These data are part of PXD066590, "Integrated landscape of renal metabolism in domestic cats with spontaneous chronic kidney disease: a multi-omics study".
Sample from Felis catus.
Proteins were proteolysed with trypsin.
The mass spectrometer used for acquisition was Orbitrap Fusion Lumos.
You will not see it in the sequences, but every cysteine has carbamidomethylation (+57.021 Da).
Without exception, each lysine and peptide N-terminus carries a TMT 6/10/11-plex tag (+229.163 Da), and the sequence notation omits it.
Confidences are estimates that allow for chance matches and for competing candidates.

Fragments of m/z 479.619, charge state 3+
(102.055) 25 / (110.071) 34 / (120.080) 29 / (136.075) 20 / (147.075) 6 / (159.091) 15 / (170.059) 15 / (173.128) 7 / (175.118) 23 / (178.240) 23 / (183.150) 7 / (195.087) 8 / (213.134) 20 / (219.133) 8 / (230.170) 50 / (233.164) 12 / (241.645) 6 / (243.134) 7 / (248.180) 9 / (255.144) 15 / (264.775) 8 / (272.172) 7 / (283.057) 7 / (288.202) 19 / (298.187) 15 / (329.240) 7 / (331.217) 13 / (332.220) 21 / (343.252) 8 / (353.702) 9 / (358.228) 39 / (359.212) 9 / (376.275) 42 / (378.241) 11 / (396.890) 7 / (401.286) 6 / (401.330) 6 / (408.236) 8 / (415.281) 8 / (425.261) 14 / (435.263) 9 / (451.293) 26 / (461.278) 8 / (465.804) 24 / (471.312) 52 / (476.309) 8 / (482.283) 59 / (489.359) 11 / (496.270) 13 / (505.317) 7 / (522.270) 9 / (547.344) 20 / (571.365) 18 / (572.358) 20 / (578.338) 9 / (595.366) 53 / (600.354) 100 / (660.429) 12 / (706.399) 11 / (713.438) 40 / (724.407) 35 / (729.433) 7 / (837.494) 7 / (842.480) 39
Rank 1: QLELELGHLR
Posterior probability: 0.99
PTMs: only the fixed ones
Calculated mass: 1435.8350 Da
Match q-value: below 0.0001
Source protein: SUN domain-containing protein (SUN1, A0ABI7WBF6)
Observed mass: 1435.835 Da
Order not fixed by the main ion series: none
Fragment ions:
* 600.354 = b3
* 482.283 = y4
* 595.366 = y5
* 471.312 = b2
* 230.170 = intact tag
* 713.438 = b4
* 842.480 = b5
* 358.228 = b1
* 724.407 = y6
* 110.071 = immonium H
* 102.055 = immonium E
* 175.118 = y1
* 213.134 = y3^2
* 572.358 = a3
* 288.202 = y2
* 298.187 = y5^2
* 425.261 = y3
* 706.399 = y6-18
* 578.338 = y5-17
* 353.702 = y6-18^2
* 195.087 = internal GH
* 408.236 = y3-17
* 837.494 = y7
* 243.134 = internal LE
* 241.645 = y4^2